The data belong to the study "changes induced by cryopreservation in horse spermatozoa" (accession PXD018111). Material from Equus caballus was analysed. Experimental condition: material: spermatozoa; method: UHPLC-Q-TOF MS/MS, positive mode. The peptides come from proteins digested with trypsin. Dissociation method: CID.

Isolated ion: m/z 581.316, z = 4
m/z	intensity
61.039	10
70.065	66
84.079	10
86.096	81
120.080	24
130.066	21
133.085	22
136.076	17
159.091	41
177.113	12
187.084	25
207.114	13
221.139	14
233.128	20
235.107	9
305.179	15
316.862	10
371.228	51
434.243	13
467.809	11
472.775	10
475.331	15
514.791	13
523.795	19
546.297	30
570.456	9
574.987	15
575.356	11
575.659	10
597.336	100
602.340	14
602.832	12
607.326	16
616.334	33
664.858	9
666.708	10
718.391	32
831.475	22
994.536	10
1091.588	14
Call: AKRPGVYTATWPYLNWIASK
Estimated confidence: good, 90%
Also possible: none
Mods: none
Calculated monoisotopic mass: 2321.2321 Da
Bonds covered: 6 of 19
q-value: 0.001
Neutral mass: 2321.235 Da
Fragment matches:
61.039	10	n/a
70.065	66	imm P
84.079	10	n/a
86.096	81	imm L/I
120.080	24	n/a
130.066	21	n/a
133.085	22	n/a
136.076	17	imm Y
159.091	41	imm W
177.113	12	n/a
187.084	25	n/a
207.114	13	n/a
221.139	14	n/a
233.128	20	n/a
235.107	9	n/a
305.179	15	y3
316.862	10	n/a
371.228	51	n/a
434.243	13	n/a
467.809	11	n/a
472.775	10	b9²⁺
475.331	15	n/a
514.791	13	n/a
523.795	19	n/a
546.297	30	y9²⁺
570.456	9	n/a
574.987	15	n/a
575.356	11	n/a
575.659	10	n/a
597.336	100	n/a
602.340	14	n/a
602.832	12	n/a
607.326	16	b11-H2O²⁺
616.334	33	b11²⁺
664.858	9	b12²⁺
666.708	10	n/a
718.391	32	y6
831.475	22	y7
994.536	10	y8
1091.588	14	y9